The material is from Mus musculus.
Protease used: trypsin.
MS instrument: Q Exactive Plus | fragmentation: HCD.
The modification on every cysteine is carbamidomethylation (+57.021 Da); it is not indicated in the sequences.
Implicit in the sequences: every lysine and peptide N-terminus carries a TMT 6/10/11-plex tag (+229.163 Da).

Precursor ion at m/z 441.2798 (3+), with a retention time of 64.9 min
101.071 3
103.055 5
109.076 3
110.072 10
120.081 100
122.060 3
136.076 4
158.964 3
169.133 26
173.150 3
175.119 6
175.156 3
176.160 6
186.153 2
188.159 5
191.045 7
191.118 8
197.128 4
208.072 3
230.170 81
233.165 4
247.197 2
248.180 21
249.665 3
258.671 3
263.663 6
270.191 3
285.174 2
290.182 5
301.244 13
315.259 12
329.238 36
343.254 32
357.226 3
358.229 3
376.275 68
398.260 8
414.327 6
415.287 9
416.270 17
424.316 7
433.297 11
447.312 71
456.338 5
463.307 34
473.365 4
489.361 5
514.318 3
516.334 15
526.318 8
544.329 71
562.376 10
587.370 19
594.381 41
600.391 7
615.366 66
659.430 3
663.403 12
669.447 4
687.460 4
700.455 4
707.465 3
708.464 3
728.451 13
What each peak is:
ion	m/z
immonium Q	101.07
immonium F	120.08
cleaved tag	230.17
a_1	301.24
b_1	329.24
y_1	376.28
b_2-H2O	398.26
b_2	416.27
y_2	447.31
a_3	516.33
b_3-H2O	526.32
b_3	544.33
a_4	587.37
y_3	594.38
b_4	615.37
a_5	700.46
y_4	707.47
b_5	728.45
Top candidate: VSQALFAK, 99%
Modifications: only the fixed ones
Theoretical neutral mass: 1320.8171 Da
Mass error: +0.3 ppm
Matched intensity: 66%
Backbone bonds with an ion: 7 of 7
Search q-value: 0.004
Observed mass: 1320.818 Da